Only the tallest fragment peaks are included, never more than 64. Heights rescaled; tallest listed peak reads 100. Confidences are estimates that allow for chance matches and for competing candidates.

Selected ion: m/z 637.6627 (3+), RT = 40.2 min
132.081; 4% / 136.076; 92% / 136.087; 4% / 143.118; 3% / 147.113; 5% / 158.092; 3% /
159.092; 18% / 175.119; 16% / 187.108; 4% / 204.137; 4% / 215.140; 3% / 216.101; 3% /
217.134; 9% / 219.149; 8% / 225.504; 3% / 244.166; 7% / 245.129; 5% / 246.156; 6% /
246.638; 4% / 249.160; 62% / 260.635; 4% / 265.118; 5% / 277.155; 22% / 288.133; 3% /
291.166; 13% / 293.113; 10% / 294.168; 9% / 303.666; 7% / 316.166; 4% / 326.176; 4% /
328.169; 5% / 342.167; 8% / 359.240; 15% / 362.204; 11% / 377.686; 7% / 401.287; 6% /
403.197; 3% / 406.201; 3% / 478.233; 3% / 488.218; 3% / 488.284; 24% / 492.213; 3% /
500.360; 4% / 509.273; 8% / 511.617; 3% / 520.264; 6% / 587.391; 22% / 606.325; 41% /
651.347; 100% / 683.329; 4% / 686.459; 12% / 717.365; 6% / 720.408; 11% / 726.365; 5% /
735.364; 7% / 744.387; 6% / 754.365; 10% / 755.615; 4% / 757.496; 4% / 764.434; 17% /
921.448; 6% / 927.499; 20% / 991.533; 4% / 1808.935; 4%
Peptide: VFKKAADETWEPFASGK [confident, 99%]
Precursor mass error: +4.6 ppm | Matched intensity: 19% | Protein: Transthyretin (TTR, O46375) | Position in protein: 52-68 | Taxon: Bos taurus | Order not fixed by the main ion series: V1-T9
Peaks accounted for:
606.325 → y6
159.092 → immonium W
291.166 → y3
362.204 → y4
219.149 → a2
509.273 → y5
735.364 → y7
303.666 → y6 2+
717.365 → y7-H2O
921.448 → y8
147.113 → y1
204.137 → y2
187.108 → y2-NH3

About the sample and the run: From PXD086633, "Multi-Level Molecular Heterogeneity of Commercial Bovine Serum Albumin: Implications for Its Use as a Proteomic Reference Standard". The sample is from Bos taurus. The sample: material: commercial serum albumin preparation; commercial source: Amersham/GE Healthcare; extract: reduced, carbamidomethylated, trypsin digest. The digesting enzyme was trypsin. Acquisition: HCD on Q Exactive.